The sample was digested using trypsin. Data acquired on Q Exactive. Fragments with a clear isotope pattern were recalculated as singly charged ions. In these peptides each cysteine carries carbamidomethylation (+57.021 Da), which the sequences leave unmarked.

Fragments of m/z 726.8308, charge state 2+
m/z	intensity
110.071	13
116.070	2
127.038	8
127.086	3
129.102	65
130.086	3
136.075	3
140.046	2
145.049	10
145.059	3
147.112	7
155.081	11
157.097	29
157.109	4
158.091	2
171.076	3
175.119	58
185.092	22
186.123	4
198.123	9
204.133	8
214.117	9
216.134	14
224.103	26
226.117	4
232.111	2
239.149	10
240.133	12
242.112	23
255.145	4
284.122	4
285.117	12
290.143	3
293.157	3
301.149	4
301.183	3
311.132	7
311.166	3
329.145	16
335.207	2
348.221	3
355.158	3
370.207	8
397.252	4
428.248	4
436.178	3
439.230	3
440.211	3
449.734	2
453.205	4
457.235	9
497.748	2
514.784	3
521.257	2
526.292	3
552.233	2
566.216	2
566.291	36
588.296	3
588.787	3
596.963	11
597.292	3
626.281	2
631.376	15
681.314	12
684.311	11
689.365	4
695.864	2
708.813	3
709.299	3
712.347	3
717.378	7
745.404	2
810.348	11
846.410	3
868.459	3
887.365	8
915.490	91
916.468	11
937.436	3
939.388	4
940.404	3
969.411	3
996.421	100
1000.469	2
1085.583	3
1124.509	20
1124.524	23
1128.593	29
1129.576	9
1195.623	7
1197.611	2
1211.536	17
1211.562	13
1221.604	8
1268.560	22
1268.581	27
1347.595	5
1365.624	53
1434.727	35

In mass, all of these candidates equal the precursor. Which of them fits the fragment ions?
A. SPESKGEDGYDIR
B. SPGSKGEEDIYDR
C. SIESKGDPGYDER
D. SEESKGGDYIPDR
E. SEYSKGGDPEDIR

(B)

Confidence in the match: very high
Annotated peaks:
- y1, 175.119
- y2, 290.143
- y3, 453.205
- y4, 566.291
- y5, 681.314
- y6, 810.348
- y7, 939.388
- y8, 996.421
- y9, 1124.524
- y10, 1211.562
- y11, 1268.581
- y12, 1365.624
- b2, 185.092
- b3, 242.112
- b4, 329.145
- b5, 457.235
- b9, 887.365
- b10, 1000.469
- y1-H2O, 157.109
- y1-NH3, 158.091
- y3-NH3, 436.178
- y12-H2O, 1347.595
- b3-H2O, 224.103
- b4-H2O, 311.132
- b5-H2O, 439.230
- b5-NH3, 440.211
- b7-NH3, 626.281
- a2, 157.097
- a3, 214.117
- a4, 301.149
- internal PG-CO, 127.086
- internal GS, 145.059
- internal PG, 155.081
- internal KG, 186.123
- internal SK-H2O, 198.123
- internal SK, 216.134
- internal PGSK, 370.207
- Imm-Y, 136.075